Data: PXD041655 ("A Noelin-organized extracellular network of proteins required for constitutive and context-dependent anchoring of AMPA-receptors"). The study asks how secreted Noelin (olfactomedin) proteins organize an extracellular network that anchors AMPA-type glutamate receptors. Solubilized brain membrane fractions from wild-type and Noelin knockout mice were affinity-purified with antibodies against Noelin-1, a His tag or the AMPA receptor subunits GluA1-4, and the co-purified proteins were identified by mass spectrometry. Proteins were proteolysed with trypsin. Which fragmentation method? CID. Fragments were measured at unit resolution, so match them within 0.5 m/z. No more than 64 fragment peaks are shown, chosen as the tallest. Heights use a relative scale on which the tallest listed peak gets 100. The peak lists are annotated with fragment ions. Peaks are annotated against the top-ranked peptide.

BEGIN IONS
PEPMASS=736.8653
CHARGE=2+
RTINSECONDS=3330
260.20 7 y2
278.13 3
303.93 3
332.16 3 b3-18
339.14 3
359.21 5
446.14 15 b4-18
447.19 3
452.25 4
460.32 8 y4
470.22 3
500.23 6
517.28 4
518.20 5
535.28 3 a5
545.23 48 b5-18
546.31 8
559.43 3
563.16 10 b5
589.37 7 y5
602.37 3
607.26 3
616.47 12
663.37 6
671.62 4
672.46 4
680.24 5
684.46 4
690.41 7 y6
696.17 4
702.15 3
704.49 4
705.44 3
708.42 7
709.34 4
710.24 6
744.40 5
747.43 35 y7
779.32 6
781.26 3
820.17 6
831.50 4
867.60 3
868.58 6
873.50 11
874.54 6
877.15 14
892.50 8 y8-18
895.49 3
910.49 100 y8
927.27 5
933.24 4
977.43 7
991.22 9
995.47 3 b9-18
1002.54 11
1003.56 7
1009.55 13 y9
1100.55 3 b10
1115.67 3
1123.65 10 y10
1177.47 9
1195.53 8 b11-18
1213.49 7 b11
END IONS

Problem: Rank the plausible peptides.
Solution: EGYNVYGTESIKI (very high, 99%)

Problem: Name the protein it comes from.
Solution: Isoform 3 of Glutamate receptor 4 (Gria4, P19493-3, Rattus norvegicus), residues 872 to 884.